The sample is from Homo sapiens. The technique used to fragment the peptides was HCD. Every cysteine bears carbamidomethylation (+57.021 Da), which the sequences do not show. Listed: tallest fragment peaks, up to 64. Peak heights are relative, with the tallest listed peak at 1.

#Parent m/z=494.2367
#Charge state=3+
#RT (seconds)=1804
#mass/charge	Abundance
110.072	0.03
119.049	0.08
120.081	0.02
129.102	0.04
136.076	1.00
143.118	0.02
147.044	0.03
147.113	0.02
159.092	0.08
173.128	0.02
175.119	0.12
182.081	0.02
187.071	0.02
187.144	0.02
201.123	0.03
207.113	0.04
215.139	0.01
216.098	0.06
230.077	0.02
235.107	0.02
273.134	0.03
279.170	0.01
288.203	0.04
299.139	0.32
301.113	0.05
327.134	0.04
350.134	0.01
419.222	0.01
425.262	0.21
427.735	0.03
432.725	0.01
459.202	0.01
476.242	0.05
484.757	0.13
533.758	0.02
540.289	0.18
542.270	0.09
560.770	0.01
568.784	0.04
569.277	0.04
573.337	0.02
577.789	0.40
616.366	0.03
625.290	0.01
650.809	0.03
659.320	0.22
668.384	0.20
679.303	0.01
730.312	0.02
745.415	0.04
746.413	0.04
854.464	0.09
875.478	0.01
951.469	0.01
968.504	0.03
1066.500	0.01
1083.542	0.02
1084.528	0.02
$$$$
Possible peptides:
- YYADNWKDHLR 0.99
Mods: none; Molecular formula: C68H93N19O19; Species: Homo sapiens; Neutral mass: 1479.688 Da
Peak assignments: 136.076 Y immonium, 577.789 y9²⁺, 299.139 a2, 659.320 y10²⁺, 425.262 y3, 668.384 y5, 540.289 y4, 484.757 y7²⁺, 175.119 y1, 542.270 y8²⁺, 854.464 y6, 159.092 W immonium, 301.113 int(ADN), 476.242 y7-NH3²⁺, 569.277 y9-NH3²⁺, 207.113 int(YA-CO), 568.784 y9-H2O²⁺, 327.134 b2, 288.203 y2, 650.809 y10-NH3²⁺, 427.735 y6²⁺, 110.072 H immonium, 968.504 y7, 1083.542 y8, 533.758 y8-NH3²⁺, 235.107 int(YA), 230.077 int(DN), 187.071 int(AD), 350.134 int(YAD), 419.222 y6-NH3²⁺, 1066.500 y8-NH3